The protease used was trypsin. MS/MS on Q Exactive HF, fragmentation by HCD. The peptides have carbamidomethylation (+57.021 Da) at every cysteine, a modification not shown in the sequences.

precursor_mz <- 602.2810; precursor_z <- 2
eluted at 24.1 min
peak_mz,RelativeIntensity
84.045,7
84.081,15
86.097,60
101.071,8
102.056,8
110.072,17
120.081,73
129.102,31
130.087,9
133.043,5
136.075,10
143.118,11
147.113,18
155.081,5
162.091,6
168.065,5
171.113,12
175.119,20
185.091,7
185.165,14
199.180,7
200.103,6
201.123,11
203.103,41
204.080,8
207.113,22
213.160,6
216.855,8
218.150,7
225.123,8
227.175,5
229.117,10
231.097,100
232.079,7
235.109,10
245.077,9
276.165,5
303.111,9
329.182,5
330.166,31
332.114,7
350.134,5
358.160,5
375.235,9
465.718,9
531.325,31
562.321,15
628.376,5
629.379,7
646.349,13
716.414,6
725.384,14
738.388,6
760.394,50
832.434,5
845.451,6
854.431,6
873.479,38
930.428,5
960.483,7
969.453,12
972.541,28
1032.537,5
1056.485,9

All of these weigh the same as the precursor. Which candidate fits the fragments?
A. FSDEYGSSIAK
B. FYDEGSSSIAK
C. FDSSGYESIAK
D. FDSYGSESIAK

A: FSDEYGSSIAK.

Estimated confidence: 0.99
Peak identities:
  147.113 y1
  218.150 y2
  562.321 y6
  725.384 y7
  854.431 y8
  969.453 y9
  1056.485 y10
  235.109 b2
  350.134 b3
  129.102 y1-H2O
  130.087 y1-NH3
  201.123 y2-NH3
  207.113 a2
  84.045 E-H2O immonium
  84.081 K-NH3 immonium
  86.097 L/I immonium
  102.056 E immonium
  120.081 F immonium
  136.075 Y immonium
Apparently also in the isolation window: TEVINDGVVTR (2+, m/z 601.82): y1 175.119, b2 231.097, y2 276.165, b3 330.166, y3 375.235, y5 531.325, y6 646.349, y7 760.394, y8 873.479